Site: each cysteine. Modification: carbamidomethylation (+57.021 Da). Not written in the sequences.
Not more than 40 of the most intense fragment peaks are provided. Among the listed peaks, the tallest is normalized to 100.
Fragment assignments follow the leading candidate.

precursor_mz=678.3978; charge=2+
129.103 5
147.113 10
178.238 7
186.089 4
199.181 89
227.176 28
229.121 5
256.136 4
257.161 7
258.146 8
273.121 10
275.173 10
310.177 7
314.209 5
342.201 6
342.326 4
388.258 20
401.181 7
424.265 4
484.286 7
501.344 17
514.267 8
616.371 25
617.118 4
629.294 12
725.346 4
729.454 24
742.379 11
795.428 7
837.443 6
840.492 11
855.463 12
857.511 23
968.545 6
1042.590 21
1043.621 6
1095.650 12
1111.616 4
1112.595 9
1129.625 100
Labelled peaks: y1+ +K (147.11), y2+ +Q (275.17), y3+ +L (388.26), y4+ +I (501.34), y5+ +D (616.37), y6+ +I (729.45), y7+ +Q (857.51), y9+ +GQ (1042.59), y10+ +S (1129.63), b2+ +LI (227.18), b3+ +S (314.21), b8+ (855.46), b9+ +I (968.55), y1-H2O+ (129.10), y2-H2O+ (257.16), y2-NH3+ (258.15), y7-NH3+ (840.49), y8-H2O++ (484.29), y10-H2O+ (1111.62), y10-NH3+ (1112.60), b8-H2O+ (837.44), a2+ (199.18), int. GQ (186.09), int. ID (229.12), int. SGQ (273.12), int. IDI (342.20), int. SGQQ (401.18)
Candidates: {"LISGQQIDILQK": "very high, 99%"}
Modified residues: none
Formula: C60H106N16O19
Calculated mass: 1354.7820 Da
Precursor mass error: -0.7 ppm
Organism: Caenorhabditis elegans
Neutral mass: 1354.781 Da
Stretches of unproven order: G4-Q5

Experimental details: Organism of origin: Caenorhabditis elegans. Sample conditions: material: whole body; genotype: wild type; treatment: Escherichia coli OP50 (control); time: 12 h post L4 (young adult); medium: peptone-free medium plates. The digesting enzyme was trypsin. For these measurements the instrument was Orbitrap Fusion Lumos and fragmentation was done by HCD.